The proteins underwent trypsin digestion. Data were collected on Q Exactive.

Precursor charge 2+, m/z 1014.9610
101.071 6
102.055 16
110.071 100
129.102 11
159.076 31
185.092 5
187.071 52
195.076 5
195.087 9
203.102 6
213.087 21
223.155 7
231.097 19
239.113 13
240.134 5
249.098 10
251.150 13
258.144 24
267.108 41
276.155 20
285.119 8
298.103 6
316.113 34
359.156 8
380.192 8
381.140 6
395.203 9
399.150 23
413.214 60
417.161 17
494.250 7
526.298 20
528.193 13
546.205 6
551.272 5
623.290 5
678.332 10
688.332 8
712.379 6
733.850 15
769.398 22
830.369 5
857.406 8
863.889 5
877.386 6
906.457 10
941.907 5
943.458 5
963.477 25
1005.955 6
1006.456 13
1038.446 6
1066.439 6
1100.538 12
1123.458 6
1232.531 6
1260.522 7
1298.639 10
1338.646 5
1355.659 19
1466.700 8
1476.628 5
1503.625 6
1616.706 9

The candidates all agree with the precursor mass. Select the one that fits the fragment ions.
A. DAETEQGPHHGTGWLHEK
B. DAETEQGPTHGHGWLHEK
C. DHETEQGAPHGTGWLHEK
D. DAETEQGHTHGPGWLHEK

Option B. Matches among the b and y ions: 18 for A, 23 for B, 10 for C and 18 for D.

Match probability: 0.99
Peak labels: 101.071 (imm. Q) | 102.055 (imm. E) | 110.071 (imm. H) | 129.102 (y1-H2O+) | 159.076 (a2+) | 187.071 (b2+) | 195.087 (int(HG)) | 203.102 (int(ET-CO)) | 213.087 (int(ET-H2O)) | 223.155 (int(LH-CO)) | 231.097 (int(ET)) | 239.113 (int(TH)) | 249.098 (int(HE-H2O)) | 251.150 (int(LH)) | 258.144 (y2-H2O+) | 267.108 (int(HE)) | 276.155 (y2+) | 298.103 (b3-H2O+) | 316.113 (b3+) | 359.156 (int(TEQ)) | 380.192 (int(LHE)) | 395.203 (y3-H2O+) | 399.150 (b4-H2O+) | 413.214 (y3+) | 417.161 (b4+) | 494.250 (int(HGWL)) | 526.298 (y4+) | 528.193 (b5-H2O+) | 546.205 (b5+) | 678.332 (y12++) | 712.379 (y5+) | 733.850 (y13-NH3++) | 769.398 (y6+) | 857.406 (y15++) | 877.386 (b16++) | 906.457 (y7+) | 941.907 (b17++) | 963.477 (y8+) | 1005.955 (precursor-H2O++) | 1006.456 (precursor-NH3++) | 1038.446 (a10+) | 1066.439 (b10+) | 1100.538 (y9+) | 1123.458 (b11+) | 1232.531 (a12+) | 1260.522 (b12+) | 1298.639 (y11+) | 1355.659 (y12+) | 1466.700 (y13-NH3+) | 1503.625 (b14+) | 1616.706 (b15+)